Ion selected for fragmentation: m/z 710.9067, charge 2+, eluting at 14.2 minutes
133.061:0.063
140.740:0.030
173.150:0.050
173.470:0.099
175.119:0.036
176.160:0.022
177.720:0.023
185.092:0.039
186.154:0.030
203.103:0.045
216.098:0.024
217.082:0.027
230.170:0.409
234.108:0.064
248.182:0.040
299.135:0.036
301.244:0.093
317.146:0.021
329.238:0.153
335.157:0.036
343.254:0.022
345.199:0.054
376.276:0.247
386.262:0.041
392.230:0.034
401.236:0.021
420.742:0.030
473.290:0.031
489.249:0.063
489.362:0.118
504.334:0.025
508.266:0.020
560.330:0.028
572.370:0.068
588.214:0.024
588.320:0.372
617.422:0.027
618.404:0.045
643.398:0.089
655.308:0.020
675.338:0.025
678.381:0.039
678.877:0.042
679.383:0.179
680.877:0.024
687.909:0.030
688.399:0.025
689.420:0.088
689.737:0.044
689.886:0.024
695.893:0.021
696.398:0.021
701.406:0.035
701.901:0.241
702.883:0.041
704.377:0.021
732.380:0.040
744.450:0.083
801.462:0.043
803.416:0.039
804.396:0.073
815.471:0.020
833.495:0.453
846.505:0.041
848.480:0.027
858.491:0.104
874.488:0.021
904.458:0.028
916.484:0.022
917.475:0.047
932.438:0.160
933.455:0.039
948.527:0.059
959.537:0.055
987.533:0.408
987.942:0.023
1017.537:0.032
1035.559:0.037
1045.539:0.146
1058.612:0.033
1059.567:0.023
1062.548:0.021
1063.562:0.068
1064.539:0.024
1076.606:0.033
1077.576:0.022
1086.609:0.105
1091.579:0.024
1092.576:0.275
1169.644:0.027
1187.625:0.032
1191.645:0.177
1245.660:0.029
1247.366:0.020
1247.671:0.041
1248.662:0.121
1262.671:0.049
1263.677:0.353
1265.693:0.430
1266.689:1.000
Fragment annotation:
int GSA	216.098
cleaved tag	230.170
a1	301.244
b1	329.238
y1	376.276
b2	386.262
b3	473.290
y2	489.362
b4	588.320
y3	618.404
p-H2O^2+	701.901
a6	704.377
b6	732.380
b7	803.416
y6-H2O	815.471
y6	833.495
y7	948.527
y8-H2O	1017.537
y8	1035.559
b9	1045.539
y9	1092.576
Possible sequences:
* (+229.16)-VGSDGSAELK(+229.16)	almost certain
Calculated monoisotopic mass: 1419.7975 Da
Mass error: +0.9 ppm
Bonds covered: 8 of 9
Order not shown by the fragments: G5-S6

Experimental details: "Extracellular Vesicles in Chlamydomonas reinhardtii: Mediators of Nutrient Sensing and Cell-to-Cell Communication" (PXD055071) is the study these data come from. This one is from Chlamydomonas reinhardtii. Enzyme used for proteolysis: trypsin. Instrument: Orbitrap Fusion, HCD.